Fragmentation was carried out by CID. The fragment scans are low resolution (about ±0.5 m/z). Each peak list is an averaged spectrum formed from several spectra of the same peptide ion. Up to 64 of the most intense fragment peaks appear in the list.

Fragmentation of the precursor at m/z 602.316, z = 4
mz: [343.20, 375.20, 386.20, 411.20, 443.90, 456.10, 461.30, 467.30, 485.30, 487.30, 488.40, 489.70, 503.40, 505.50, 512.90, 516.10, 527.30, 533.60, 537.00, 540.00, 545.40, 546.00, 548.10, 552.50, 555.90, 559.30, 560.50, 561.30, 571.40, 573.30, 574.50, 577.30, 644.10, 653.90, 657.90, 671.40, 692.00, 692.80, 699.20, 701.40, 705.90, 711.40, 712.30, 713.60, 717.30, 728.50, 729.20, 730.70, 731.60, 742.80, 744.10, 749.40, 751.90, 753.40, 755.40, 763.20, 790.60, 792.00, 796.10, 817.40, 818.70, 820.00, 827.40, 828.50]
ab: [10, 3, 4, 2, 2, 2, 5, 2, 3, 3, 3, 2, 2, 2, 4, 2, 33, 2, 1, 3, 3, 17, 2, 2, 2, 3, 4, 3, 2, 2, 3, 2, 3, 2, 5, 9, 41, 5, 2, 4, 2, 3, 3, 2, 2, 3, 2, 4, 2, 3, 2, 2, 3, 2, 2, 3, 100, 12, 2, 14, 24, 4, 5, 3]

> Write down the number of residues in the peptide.
Peptide length = 20 residues.

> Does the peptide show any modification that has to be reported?
No, there is none to report.

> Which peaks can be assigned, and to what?
692.00 y10^2, 790.60 y12^2 +PV, 527.30 y12^3, 818.70 y13^2 +G, 487.30 b4, 671.40 b6 +LA, 827.40 b8 +VG, 828.50 b8+i

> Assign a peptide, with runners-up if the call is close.
SHYVLAVGPVPYLYYLHQMR - 99%